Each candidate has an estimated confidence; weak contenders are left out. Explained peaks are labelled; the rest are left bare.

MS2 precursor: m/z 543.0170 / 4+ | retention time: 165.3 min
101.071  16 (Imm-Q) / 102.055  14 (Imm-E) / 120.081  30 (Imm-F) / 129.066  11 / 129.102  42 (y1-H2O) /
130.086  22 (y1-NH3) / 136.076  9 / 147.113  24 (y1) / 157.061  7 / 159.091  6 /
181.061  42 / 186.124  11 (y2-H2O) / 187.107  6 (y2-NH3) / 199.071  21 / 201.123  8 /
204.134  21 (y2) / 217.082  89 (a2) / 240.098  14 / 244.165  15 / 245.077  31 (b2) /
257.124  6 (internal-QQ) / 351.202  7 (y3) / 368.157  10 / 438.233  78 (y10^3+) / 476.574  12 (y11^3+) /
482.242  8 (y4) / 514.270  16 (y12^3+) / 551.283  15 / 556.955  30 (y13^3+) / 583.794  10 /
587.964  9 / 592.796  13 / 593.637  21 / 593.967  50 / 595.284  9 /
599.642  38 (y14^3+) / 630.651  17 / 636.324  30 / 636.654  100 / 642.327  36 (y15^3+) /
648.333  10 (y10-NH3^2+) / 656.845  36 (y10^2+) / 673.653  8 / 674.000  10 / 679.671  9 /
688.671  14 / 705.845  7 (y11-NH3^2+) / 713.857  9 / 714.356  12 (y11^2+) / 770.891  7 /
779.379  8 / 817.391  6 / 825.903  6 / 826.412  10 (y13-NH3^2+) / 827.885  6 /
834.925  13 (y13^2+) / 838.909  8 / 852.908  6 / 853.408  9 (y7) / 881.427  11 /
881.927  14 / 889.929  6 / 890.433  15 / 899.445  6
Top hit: DEQQQLDFRRELEMFGK
Posterior probability: 0.99
Elemental formula: C93H145N27O31S; Share of listed intensity explained: 53%; Protein's organism: Homo sapiens; Neutral mass: 2168.039 Da; Residues whose order the peaks leave open: D1-E2, F8-R10, E11-E13

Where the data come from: Sampled organism(s): Homo sapiens. Experimental condition: material: colorectal tissue, microdissected cells (FFPE); clinical group: adenoma. Protease: trypsin. Fragmentation | HCD.